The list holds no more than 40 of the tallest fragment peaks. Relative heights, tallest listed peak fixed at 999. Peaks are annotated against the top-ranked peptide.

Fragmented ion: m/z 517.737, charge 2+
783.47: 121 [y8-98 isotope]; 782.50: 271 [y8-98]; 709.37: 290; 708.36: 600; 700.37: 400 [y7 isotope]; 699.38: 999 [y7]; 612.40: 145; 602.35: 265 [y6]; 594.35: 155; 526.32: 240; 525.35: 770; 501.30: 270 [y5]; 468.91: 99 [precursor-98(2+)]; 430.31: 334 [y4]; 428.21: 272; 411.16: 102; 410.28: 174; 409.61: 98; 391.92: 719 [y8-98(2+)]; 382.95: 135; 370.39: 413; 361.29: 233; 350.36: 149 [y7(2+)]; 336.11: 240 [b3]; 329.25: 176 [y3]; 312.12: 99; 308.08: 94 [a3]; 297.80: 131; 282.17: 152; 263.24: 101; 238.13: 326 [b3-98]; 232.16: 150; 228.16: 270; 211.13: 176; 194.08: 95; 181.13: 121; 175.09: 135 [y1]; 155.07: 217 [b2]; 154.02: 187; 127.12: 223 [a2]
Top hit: GPT[Phospho]PTATGPR
Reliability: 99%
Formula: C40H68N13O17P
Protein match: MAP7 domain-containing protein 1 (Map7d1, A2AJI0)
Location: 97-106
Measured neutral mass: 1033.459 Da

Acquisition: Taxonomy: Mus musculus. Instrument: Orbitrap Fusion Lumos. Fragment masses are of low resolution, good to about 0.5 m/z.